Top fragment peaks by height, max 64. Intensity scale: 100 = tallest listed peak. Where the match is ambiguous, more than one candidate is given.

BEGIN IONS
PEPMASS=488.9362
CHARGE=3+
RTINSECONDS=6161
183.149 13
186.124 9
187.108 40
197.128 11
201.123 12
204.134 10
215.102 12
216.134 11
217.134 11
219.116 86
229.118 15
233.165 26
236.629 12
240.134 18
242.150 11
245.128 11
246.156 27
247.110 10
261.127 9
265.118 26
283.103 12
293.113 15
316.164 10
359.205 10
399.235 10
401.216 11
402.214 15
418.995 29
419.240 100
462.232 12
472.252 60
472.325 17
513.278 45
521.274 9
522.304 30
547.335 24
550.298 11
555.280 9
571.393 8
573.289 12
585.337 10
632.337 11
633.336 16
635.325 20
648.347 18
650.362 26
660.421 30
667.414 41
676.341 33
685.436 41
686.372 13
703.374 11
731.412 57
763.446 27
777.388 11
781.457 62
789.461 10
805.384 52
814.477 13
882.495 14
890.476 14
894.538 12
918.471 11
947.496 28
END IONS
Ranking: {"RLENYELKPFR": "99%"}
Monoisotopic mass: 1463.7885 Da
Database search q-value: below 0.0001
Protein match: beta-N-acetylhexosaminidase (nagA, Q8KAN2)
Location: 230-240
Species: Chlorobaculum tepidum
Identified fragments:
  419.240 y3
  547.335 y4
  660.421 y5
  789.461 y6
  399.235 b3
  513.278 b4
  676.341 b5
  805.384 b6
  918.471 b7
  402.214 y3-NH3
  648.347 a5
  777.388 a6
  890.476 a7
Probable co-eluting peptide: IDESKLPVLPEAR, charge 3, m/z 489.61; its peaks: b2 229.118, y2 246.156, y4 472.252, b5 573.289, y5 585.337, b6 686.372, y7 781.457, b8 882.495, y8 894.538

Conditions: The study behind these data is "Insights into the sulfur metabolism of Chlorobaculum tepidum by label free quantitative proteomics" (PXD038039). Organism(s): Chlorobaculum tepidum TLS. Conditions of this sample: material: whole cell lysate; time: 40 hours post incubation. The protein sample was treated with trypsin for digestion. MS2 fragmentation method: HCD.